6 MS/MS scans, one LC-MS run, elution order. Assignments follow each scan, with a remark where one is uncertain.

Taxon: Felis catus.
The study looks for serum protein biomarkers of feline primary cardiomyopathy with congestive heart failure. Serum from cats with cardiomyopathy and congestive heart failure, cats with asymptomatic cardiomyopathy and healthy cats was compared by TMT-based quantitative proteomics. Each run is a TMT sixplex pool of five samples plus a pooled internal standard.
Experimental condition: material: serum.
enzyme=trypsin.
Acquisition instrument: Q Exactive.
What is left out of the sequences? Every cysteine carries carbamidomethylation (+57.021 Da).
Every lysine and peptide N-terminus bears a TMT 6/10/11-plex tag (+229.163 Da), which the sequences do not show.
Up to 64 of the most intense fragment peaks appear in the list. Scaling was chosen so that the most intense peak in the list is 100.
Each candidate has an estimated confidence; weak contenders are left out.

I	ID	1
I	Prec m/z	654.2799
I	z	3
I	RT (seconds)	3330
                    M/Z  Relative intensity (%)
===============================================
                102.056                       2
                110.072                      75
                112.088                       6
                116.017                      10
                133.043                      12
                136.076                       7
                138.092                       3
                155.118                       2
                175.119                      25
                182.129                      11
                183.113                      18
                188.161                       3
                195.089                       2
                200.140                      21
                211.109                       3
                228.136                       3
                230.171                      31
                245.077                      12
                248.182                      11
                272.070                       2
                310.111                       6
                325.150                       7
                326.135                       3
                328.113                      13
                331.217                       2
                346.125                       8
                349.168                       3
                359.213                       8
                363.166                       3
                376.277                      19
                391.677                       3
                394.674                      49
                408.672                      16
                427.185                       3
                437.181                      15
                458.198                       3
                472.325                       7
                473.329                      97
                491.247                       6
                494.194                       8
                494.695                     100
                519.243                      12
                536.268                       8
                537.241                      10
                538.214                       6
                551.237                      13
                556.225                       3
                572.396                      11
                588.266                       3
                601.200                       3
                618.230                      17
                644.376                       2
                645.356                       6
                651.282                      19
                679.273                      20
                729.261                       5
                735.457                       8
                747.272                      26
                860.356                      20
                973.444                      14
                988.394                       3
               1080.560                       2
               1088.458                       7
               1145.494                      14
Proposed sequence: ECCHGDLLECAD[-18.0106]DR, tentative, 45%; or ECCHGDLLECADD[-18.0106]R, tentative, 45%
These differ only in where the modification sits.
Precursor neutral mass: 1959.818 Da
Matched peaks under the best match: {"imm E": 102.056, "imm H": 110.072, "imm R-NH3": 112.088, "imm C(cam)": 133.043, "y1": 175.119, "HG internal": 195.089, "cleaved tag": 230.171, "a1": 331.217, "b1": 359.213, "b4(2+)": 408.672, "b5(2+)": 437.181, "y4": 458.198, "a2": 491.247, "b6(2+)": 494.695, "b2": 519.243, "b7(2+)": 551.237, "y5-NH3": 601.200, "y5": 618.230, "a3": 651.282, "b3": 679.273, "y6-H2O": 729.261, "y6": 747.272, "y7": 860.356, "y8": 973.444, "b6": 988.394, "y9": 1088.458, "y10": 1145.494}

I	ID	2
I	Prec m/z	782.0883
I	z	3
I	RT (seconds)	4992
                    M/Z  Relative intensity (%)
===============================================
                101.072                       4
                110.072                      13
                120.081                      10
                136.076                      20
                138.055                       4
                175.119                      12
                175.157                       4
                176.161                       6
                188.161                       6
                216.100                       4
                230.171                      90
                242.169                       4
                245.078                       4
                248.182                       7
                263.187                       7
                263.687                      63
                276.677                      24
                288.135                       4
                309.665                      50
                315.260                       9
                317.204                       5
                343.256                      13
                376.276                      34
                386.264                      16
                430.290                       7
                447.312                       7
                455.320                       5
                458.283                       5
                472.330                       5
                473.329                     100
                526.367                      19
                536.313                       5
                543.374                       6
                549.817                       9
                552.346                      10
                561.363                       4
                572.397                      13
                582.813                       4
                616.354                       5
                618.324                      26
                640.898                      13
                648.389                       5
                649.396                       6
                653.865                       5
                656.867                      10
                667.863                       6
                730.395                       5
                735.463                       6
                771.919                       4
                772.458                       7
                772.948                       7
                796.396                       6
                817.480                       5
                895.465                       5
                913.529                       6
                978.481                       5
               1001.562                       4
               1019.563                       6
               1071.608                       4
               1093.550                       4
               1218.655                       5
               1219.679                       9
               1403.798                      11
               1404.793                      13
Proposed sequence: SLERPTSATSMASDFRK with an M+2 precursor, speculative, 25%
Precursor neutral mass: 2343.243 Da (M+2 peak)
Matched peaks: {"imm F": 120.081, "cleaved tag": 230.171, "b1": 317.204, "y1": 376.276, "b2": 430.290, "b8(2+)": 536.313, "b6": 913.529, "b8": 1071.608}

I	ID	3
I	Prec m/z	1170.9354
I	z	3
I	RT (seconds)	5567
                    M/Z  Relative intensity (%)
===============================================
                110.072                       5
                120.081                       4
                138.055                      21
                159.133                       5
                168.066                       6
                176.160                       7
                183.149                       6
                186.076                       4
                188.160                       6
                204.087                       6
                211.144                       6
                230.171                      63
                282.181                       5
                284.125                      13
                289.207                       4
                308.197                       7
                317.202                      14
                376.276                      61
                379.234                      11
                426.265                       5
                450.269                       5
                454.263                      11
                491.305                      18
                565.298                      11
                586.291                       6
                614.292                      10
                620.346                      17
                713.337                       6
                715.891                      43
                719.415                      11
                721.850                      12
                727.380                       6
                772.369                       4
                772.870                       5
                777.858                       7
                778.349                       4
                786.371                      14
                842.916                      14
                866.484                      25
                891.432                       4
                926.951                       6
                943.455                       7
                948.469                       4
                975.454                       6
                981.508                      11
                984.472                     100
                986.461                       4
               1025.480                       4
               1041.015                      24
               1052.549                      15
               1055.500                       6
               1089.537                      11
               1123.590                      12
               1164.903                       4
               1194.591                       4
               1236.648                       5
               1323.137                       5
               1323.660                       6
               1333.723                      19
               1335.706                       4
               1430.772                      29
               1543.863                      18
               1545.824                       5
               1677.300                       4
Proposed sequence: SHCISEVERDELPADLPPLAADFVEDK, fair, 75%
Precursor neutral mass: 3509.784 Da
Matched peaks: {"imm H": 110.072, "imm F": 120.081, "LP-CO internal": 183.149, "LP internal": 211.144, "cleaved tag": 230.171, "LPA internal": 282.181, "PAD internal": 284.125, "a1": 289.207, "LPP internal": 308.197, "b1": 317.202, "y1": 376.276, "PPLA internal": 379.234, "a2": 426.265, "PPLAA internal": 450.269, "b2": 454.263, "y2": 491.305, "PPLAAD internal": 565.298, "b8(2+)": 586.291, "b3": 614.292, "y3": 620.346, "b10-NH3(2+)": 713.337, "y11(2+)": 715.891, "y4": 719.415, "b10(2+)": 721.850, "b4": 727.380, "b11-NH3(2+)": 777.858, "b11(2+)": 786.371, "b12(2+)": 842.916, "y5": 866.484, "b13(2+)": 891.432, "b14(2+)": 926.951, "b6": 943.455, "b15-H2O(2+)": 975.454, "y6": 981.508, "b15(2+)": 984.472, "b16(2+)": 1041.015, "y7": 1052.549, "b17(2+)": 1089.537, "y8": 1123.590, "y10": 1333.723, "y11": 1430.772, "y12": 1543.863}

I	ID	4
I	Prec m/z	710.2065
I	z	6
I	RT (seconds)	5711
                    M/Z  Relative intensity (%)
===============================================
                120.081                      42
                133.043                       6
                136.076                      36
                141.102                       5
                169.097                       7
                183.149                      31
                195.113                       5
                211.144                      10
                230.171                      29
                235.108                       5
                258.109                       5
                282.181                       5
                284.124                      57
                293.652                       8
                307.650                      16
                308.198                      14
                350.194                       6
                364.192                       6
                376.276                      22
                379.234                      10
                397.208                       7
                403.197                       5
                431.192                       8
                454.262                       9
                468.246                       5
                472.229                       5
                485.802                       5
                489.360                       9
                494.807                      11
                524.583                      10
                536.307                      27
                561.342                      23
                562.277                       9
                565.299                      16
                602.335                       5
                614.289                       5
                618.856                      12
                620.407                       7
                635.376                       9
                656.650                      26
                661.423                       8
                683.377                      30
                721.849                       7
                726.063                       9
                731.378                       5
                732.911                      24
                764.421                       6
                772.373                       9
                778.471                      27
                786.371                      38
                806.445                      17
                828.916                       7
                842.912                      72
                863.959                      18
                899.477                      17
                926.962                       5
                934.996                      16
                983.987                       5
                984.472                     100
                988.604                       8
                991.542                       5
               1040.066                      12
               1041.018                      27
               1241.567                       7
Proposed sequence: SHCISEVERDELPADLPPLAADFVEDKEVCK, fair, 75%
Precursor neutral mass: 4255.195 Da
Matched peaks: {"imm F": 120.081, "imm C(cam)": 133.043, "PA-CO internal": 141.102, "PA internal": 169.097, "LP-CO internal": 183.149, "PP internal": 195.113, "LP internal": 211.144, "cleaved tag": 230.171, "AAD internal": 258.109, "LPA internal": 282.181, "PAD internal": 284.124, "b3(2+)": 307.650, "LPP internal": 308.198, "b4(2+)": 364.192, "y1": 376.276, "PPLA internal": 379.234, "LPAD internal": 397.208, "b2": 454.262, "PLAAD internal": 468.246, "b6(2+)": 472.229, "b11(3+)": 524.583, "y2": 536.307, "y5(2+)": 561.342, "b12(3+)": 562.277, "PPLAAD internal": 565.299, "EDK internal": 602.335, "b3": 614.289, "y6(2+)": 618.856, "y3": 635.376, "b15(3+)": 656.650, "y7(2+)": 683.377, "b10(2+)": 721.849, "y15(3+)": 726.063, "EDKE internal": 731.378, "y8(2+)": 732.911, "y4": 764.421, "b11(2+)": 786.371, "y9(2+)": 806.445, "b12(2+)": 842.912, "y10(2+)": 863.959, "y11(2+)": 899.477, "b14(2+)": 926.962, "y12(2+)": 934.996, "b15(2+)": 984.472, "y13(2+)": 991.542, "y14(2+)": 1040.066, "b16(2+)": 1041.018}

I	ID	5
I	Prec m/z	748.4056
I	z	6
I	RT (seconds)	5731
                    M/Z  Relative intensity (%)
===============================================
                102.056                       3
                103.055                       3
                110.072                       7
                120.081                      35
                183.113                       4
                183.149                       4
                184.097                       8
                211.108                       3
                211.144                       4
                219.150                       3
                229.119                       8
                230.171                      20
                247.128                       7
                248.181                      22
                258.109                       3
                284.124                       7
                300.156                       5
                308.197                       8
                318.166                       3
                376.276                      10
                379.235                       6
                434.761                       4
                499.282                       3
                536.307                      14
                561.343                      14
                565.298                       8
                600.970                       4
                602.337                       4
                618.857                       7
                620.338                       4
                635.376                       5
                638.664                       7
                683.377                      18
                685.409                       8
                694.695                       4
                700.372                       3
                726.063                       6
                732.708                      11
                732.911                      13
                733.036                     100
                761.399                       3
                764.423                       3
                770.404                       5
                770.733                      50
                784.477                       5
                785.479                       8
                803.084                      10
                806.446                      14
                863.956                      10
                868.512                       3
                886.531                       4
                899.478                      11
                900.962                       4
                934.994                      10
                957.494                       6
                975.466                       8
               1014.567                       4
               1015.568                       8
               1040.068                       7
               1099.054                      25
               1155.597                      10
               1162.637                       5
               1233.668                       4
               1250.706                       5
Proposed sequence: LVNEVTEFAKGCVADQSAANCEKSLHELFGDK with an M+2 precursor, tentative, 55%
Precursor neutral mass: 4484.390 Da (M+2 peak)
Matched peaks: {"imm E": 102.056, "imm H": 110.072, "imm F": 120.081, "cleaved tag": 230.171, "y1": 376.276, "b4": 685.409, "b5": 784.477, "b5 iso1": 785.479, "b6-NH3": 868.512, "b7": 1014.567, "b7 iso1": 1015.568}

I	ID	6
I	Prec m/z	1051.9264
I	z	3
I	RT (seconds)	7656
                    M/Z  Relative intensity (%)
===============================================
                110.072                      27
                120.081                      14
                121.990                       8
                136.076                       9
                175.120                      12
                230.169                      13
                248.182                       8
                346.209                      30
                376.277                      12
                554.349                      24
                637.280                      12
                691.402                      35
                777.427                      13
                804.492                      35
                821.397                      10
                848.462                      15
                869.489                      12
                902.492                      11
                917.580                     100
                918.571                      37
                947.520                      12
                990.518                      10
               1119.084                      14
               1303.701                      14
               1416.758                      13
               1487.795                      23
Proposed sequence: PQVHLLPPPSEELALNELVSLTCLVR, good, 90%
Theoretical neutral mass: 3152.7470 Da
Cleavages seen: 11 of 25
Precursor neutral mass: 3152.757 Da
Matched peaks: {"imm H": 110.072, "y1": 175.120, "cleaved tag": 230.169, "b4(2+)": 346.209, "b3": 554.349, "PPPSEE internal": 637.280, "b4": 691.402, "b12(2+)": 777.427, "b5": 804.492, "y7": 848.462, "b14(2+)": 869.489, "b6": 917.580, "y8": 947.520, "y20(2+)": 1119.084, "y11": 1303.701, "y13": 1487.795}